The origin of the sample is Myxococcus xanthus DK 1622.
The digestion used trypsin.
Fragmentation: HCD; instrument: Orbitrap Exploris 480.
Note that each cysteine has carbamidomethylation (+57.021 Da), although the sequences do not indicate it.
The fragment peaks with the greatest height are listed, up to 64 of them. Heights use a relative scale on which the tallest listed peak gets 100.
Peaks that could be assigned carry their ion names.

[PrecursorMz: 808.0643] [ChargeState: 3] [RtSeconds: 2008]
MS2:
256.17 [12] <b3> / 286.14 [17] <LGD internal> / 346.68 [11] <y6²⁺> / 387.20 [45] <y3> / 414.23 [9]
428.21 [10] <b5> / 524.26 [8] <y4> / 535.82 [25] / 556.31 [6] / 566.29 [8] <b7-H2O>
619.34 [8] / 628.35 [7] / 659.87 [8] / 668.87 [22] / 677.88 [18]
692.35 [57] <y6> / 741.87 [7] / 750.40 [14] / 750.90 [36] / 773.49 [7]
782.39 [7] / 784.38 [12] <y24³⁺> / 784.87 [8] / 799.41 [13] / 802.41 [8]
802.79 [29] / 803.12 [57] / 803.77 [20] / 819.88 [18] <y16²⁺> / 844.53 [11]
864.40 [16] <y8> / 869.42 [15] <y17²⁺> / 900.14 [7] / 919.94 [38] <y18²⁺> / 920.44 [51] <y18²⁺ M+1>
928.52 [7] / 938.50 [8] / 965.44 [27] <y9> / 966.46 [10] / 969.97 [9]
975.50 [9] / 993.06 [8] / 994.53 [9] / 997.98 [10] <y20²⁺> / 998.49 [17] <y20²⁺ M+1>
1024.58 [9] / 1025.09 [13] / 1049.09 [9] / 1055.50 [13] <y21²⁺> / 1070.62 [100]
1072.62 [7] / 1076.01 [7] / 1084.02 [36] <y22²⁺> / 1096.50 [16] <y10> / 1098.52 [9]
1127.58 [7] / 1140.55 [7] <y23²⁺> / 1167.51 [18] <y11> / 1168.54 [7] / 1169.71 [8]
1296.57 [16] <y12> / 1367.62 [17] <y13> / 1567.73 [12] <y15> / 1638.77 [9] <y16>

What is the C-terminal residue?
R, arginine.

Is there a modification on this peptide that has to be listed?
No, nothing to report.

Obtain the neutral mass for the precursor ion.
A neutral mass of 2421.171 Da follows from (m/z − 1.00728) × 3.

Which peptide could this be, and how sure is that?
AALGDGVTVASLAEAMTGDPAHPDR, 99%